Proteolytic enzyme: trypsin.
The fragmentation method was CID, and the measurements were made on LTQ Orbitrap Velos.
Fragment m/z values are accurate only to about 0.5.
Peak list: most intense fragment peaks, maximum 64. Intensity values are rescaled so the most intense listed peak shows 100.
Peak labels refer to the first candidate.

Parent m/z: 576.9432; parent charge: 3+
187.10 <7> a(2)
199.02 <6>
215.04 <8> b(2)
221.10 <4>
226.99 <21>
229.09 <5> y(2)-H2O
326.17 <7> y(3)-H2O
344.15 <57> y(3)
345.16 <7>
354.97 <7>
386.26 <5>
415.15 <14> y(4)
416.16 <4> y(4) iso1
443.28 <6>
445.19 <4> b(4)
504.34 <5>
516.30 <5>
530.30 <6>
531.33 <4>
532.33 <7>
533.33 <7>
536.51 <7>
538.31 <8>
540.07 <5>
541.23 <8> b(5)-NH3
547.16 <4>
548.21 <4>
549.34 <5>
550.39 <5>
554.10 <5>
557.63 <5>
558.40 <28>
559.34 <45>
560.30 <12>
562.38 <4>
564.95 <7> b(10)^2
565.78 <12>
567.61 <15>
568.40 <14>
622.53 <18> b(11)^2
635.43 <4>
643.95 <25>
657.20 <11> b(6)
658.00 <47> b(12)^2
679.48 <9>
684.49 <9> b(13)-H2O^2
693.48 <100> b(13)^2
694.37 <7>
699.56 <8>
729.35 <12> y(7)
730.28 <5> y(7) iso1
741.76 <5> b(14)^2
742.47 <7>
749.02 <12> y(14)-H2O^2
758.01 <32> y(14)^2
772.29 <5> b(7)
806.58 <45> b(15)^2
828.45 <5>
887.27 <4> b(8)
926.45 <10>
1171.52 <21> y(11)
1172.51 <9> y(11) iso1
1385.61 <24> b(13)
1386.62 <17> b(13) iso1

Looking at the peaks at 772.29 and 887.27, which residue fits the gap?
Observed difference: 114.98. Matching residue: aspartate (D). Residue mass: 115.03.

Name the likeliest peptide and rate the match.
DVDDLVDDIKDAAPEV
Assignment confidence: confident